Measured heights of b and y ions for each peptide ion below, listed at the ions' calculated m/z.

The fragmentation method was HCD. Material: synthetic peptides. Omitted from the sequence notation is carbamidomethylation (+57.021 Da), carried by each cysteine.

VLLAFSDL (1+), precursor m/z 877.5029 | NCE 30
m=132.1019;h=130 "y1"
m=213.1598;h=869 "b2"
m=247.1288;h=210 "y2"
m=326.2438;h=999 "b3"
m=334.1609;h=170 "y3"
m=397.2809;h=490 "b4"
m=481.2293;h=170 "y4"
m=544.3494;h=40 "b5"
m=552.2664;h=60 "y5"
m=665.3505;h=50 "y6"
m=746.4083;h=90 "b7"

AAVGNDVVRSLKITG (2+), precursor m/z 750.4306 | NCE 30
m=143.0815;h=130 "b2"
m=177.0870;h=100 "y2"
m=242.1499;h=120 "b3"
m=290.1711;h=60 "y3"
m=299.1714;h=60 "b4"
m=413.2143;h=20 "b5"
m=418.2660;h=120 "y4"
m=441.7432;h=30 "b9^2+"
m=485.2592;h=60 "b10^2+"
m=528.2413;h=60 "b6"
m=601.3486;h=20 "y11^2+"
m=605.8488;h=160 "b12^2+"
m=618.3821;h=30 "y6"
m=627.3097;h=40 "b7"
m=629.8593;h=160 "y12^2+"
m=662.3908;h=999 "b13^2+"
m=679.3936;h=260 "y13^2+"
m=712.9146;h=250 "b14^2+"
m=714.9121;h=60 "y14^2+"
m=726.3781;h=20 "b8"
m=774.4832;h=90 "y7"
m=873.5516;h=100 "y8"
m=882.4792;h=50 "b9"
m=972.6201;h=90 "y9"
m=1082.5953;h=480 "b11"
m=1087.6470;h=70 "y10"
m=1201.6899;h=60 "y11"
m=1210.6902;h=200 "b12"
m=1258.7114;h=240 "y12"
m=1323.7743;h=20 "b13"
m=1357.7798;h=30 "y13"

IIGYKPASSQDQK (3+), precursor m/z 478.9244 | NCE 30
m=147.1128;h=90 "y1"
m=227.1754;h=110 "b2"
m=275.1714;h=80 "y2"
m=390.1983;h=30 "y3"
m=430.7090;h=50 "y8^2+"
m=494.7565;h=140 "y9^2+"
m=518.2569;h=20 "y4"
m=576.2882;h=20 "y10^2+"
m=604.7990;h=400 "y11^2+"
m=605.2889;h=230 "y5"
m=644.8303;h=20 "b12^2+"
m=661.3409;h=260 "y12^2+"
m=692.3210;h=60 "y6"
m=763.3581;h=60 "y7"
m=860.4108;h=999 "y8"
m=988.5058;h=40 "y9"

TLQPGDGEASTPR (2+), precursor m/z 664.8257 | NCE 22
m=215.1390;h=160 "b2"
m=272.1717;h=40 "y2"
m=343.1976;h=420 "b3"
m=373.2194;h=20 "y3"
m=460.2514;h=20 "y4"
m=493.7305;h=240 "y10^2+"
m=531.2885;h=30 "y5"
m=557.7598;h=440 "y11^2+"
m=612.2988;h=10 "b6"
m=717.3526;h=50 "y7"
m=832.3795;h=10 "y8"
m=889.4010;h=20 "y9"
m=986.4537;h=999 "y10"
m=1114.5123;h=50 "y11"

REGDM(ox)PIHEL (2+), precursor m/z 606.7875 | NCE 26
m=398.2034;h=370 "y3"
m=408.1895;h=37 "b7^2+"
m=458.1994;h=259 "b4"
m=476.7189;h=814 "b8^2+"
m=541.2402;h=999 "b9^2+"
m=605.2348;h=185 "b5"
m=608.3402;h=74 "y5"
m=755.3756;h=148 "y6"
m=815.3716;h=444 "b7"
m=952.4305;h=111 "b8"

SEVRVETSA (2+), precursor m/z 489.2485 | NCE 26
m=177.0870;h=749 "y2"
m=217.0819;h=470 "b2"
m=278.1347;h=150 "y3"
m=316.1503;h=30 "b3"
m=350.6848;h=120 "b6^2+"
m=401.2087;h=130 "b7^2+"
m=407.1772;h=10 "y4"
m=444.7247;h=60 "b8^2+"
m=472.2514;h=100 "b4"
m=571.3198;h=120 "b5"
m=662.3468;h=170 "y6"
m=700.3624;h=719 "b6"
m=761.4152;h=569 "y7"
m=801.4101;h=999 "b7"
m=888.4421;h=390 "b8"
m=890.4578;h=20 "y8"

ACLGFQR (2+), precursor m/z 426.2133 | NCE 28
m=175.1190;h=60 "y1"
m=232.0750;h=450 "b2"
m=303.1775;h=30 "y2"
m=310.6794;h=20 "y5^2+"
m=345.1591;h=20 "b3"
m=390.6947;h=110 "y6^2+"
m=450.2459;h=60 "y3"
m=507.2674;h=759 "y4"
m=620.3515;h=999 "y5"
m=780.3821;h=40 "y6"

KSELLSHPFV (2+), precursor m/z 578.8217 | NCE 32
m=118.0863;h=10 "y1"
m=216.1343;h=90 "b2"
m=265.1547;h=340 "y2"
m=345.1768;h=50 "b3"
m=362.2074;h=999 "y3"
m=398.2216;h=240 "b7^2+"
m=446.7480;h=90 "b8^2+"
m=458.2609;h=60 "b4"
m=499.2664;h=120 "y4"
m=520.2822;h=180 "b9^2+"
m=571.3450;h=90 "b5"
m=586.2984;h=170 "y5"
m=658.3770;h=140 "b6"
m=699.3824;h=120 "y6"
m=795.4359;h=969 "b7"
m=812.4665;h=140 "y7"
m=892.4887;h=10 "b8"
m=941.5091;h=170 "y8"
m=1028.5411;h=400 "y9"